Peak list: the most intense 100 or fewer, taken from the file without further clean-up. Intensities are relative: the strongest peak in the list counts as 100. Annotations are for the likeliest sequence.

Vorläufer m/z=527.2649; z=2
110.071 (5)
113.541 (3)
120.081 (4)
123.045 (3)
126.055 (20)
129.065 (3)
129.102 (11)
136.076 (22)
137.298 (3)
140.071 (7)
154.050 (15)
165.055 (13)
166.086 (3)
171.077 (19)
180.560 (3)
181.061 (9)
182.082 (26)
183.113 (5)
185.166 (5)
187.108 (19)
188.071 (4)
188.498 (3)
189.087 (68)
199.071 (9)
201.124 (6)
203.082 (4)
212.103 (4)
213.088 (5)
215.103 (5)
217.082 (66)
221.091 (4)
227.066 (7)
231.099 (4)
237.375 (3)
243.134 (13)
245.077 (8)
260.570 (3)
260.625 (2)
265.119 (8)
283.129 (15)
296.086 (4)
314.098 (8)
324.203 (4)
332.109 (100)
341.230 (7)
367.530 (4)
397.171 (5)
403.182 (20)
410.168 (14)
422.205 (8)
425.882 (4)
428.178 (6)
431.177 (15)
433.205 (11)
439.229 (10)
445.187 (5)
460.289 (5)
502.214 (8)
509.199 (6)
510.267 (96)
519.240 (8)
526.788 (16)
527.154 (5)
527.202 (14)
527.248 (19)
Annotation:
ion	m/z
Imm-Y	136.076
y1	182.082
internal-DV-CO	187.108
a2	189.087
b2-H2O	199.071
internal-DV	215.103
b2	217.082
internal-ED-H2O	227.066
internal-ED	245.077
y2-H2O	265.119
y2	283.129
b3-H2O	314.098
b3	332.109
internal-IAR	341.230
a4	403.182
y3-NH3	422.205
b4	431.177
y3	439.229
y4	510.267
Possible sequences:
* SEDVIARTY	0.99
Mods: none; Formula: C45H72N12O17; Explained intensity: 62%; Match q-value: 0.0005; Protein match: E3 ubiquitin-protein ligase UBR2 (UBR2, Q8IWV8); Protein's organism: Homo sapiens; Observed mass: 1052.515 Da; Order taken from the database: S1-E2

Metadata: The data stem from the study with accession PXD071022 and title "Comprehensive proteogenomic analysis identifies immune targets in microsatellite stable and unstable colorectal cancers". Species: Homo sapiens. Sample details: material: primary tumor tissue (large intestine); clinical group: colorectal adenocarcinoma; extract: HLA class I peptides (W6/32 immunoprecipitation). Data were acquired on peptides that had not been treated with a protease. Instrument | Orbitrap Ascend.